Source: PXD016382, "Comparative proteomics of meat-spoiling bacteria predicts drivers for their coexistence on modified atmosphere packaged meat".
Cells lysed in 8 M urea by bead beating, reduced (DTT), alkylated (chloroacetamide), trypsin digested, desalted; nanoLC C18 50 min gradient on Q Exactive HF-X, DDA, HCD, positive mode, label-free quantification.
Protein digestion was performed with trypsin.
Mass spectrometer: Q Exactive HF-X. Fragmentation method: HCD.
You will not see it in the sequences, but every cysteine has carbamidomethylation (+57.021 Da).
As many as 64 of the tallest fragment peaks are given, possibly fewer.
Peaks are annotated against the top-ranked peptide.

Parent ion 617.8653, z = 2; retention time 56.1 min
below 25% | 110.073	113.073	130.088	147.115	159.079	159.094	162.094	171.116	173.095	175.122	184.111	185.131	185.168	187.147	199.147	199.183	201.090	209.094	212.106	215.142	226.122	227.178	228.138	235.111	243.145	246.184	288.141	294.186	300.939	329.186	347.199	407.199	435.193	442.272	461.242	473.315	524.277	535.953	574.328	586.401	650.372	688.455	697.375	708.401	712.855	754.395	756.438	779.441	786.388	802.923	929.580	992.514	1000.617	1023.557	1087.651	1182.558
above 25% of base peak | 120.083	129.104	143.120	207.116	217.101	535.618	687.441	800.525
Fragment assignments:
- 120.083: immonium F
- 129.104: y1-H2O
- 130.088: y1-NH3
- 147.115: y1
- 159.079: SA internal
- 173.095: AE-CO internal
- 187.147: LT-CO internal
- 201.090: AE internal
- 207.116: a2
- 215.142: LT internal
- 217.101: b2-H2O
- 228.138: LN internal
- 235.111: b2
- 246.184: y2
- 288.141: b3-H2O
- 329.186: TLN internal
- 407.199: a4
- 435.193: b4
- 442.272: LTLN internal
- 473.315: y4
- 586.401: y5
- 929.580: y8
- 1000.617: y9
- 1087.651: y10
Best hit: FSAELTLNLVK (99%)
Matched intensity: 49%; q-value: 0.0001; Source protein: histidine kinase (kdpD, A0A1D2KNF9); Residues: 701-711; Residues the ladder does not order: L5-T6, N8-L9